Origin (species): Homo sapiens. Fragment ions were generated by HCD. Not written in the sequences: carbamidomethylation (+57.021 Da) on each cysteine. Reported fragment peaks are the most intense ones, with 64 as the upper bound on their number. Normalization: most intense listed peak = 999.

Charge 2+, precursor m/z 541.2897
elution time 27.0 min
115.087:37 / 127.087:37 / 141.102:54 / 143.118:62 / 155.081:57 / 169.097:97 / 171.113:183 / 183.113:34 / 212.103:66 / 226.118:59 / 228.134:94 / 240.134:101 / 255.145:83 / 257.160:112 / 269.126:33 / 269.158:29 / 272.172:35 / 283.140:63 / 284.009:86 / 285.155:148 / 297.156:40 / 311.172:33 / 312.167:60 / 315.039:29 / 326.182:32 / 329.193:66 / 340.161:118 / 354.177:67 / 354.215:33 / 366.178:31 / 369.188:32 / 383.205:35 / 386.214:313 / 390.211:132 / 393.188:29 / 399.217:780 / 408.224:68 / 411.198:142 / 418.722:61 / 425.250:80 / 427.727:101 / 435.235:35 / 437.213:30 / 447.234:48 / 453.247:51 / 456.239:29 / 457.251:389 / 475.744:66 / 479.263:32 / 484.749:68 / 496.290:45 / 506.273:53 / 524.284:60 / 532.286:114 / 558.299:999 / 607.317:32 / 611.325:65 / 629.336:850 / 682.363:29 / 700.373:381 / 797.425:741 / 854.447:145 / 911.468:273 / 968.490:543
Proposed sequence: LGGGPAATAGGPR
Est. probability: 99%
Modified residues: none
Calculated mass: 1080.5676 Da
Bonds covered: 11 of 12
From protein: Sex comb on midleg-like protein 4 (SCML4, Q8N228)
Position in protein: 279-291
Neutral mass: 1080.565 Da
Order not shown by the fragments: P12-R13
Interpreted peaks:
558.299,y6
629.336,y7
399.217,y9^2
797.425,y9
968.490,y12
457.251,y5
700.373,y8
386.214,y4
911.468,y11
171.113,b2
285.155,b4
854.447,y10
390.211,y9-18^2
532.286,precursor-18^2
257.160,a4
427.727,y10^2
240.134,PAA internal
169.097,PA internal
228.134,b3
255.145,y2-17
425.250,a6
484.749,y12^2
329.193,y3
212.103,GGP internal
475.744,y12-18^2
611.325,y7-18
283.140,GGPA internal
143.118,a2
418.722,y10-18^2
524.284,b7
312.167,y3-17
226.118,GPA internal
155.081,GP internal
141.102,PA-28 internal
506.273,b7-18
453.247,b6
447.234,y11-18^2
496.290,a7
297.156,GPAA internal
127.087,GP-28 internal
272.172,y2
435.235,b6-18
269.126,GGGP internal
369.188,y4-17
607.317,b8-18
456.239,y11^2
682.363,y8-18